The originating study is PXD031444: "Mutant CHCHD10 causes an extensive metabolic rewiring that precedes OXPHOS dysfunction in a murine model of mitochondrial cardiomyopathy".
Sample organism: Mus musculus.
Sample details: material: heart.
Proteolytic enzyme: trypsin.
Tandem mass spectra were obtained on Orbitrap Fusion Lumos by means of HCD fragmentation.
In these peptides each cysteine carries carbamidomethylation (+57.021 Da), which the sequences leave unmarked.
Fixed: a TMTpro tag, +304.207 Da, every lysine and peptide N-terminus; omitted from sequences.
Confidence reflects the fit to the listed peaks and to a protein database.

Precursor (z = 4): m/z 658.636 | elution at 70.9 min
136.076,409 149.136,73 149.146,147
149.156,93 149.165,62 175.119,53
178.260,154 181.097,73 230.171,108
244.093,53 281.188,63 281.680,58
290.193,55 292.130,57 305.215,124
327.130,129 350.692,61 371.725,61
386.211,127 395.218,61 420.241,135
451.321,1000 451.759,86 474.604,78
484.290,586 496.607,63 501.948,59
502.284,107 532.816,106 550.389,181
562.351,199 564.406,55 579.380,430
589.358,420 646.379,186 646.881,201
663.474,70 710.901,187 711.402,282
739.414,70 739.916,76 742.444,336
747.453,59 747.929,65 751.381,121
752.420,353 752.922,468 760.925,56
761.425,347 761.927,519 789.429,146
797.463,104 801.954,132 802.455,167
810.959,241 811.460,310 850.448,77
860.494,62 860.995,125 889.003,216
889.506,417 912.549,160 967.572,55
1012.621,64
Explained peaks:
y1 451.321
y2 579.380
y2(2+) 290.193
y3 742.444
y3(2+) 371.725
y5 912.549
b1 420.241
b3 967.572
b3(2+) 484.290
b4(2+) 532.816
b5(2+) 589.358
b6(2+) 646.379
b7(2+) 710.901
b8(2+) 761.425
b9(2+) 810.959
b10(2+) 860.494
b11(2+) 889.003
y2-17 562.351
y2-17(2+) 281.680
b8-18(2+) 752.420
b9-18(2+) 801.954
internal NE 244.093
internal YQ 292.130
immonium Y 136.076
cleaved tag 305.215
b6(2+) 13C 646.881
b7(2+) 13C 711.402
b8-18(2+) 13C 752.922
b8(2+) 13C 761.927
b9-18(2+) 13C 802.455
b9(2+) 13C 811.460
b10(2+) 13C 860.995
b11(2+) 13C 889.506
ID: N[+0.9840]KDPLNETVVGLYQK, very high
Explained intensity: 76%
Bond coverage: 13 of 14
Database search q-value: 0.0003
Observed mass: 2630.515 Da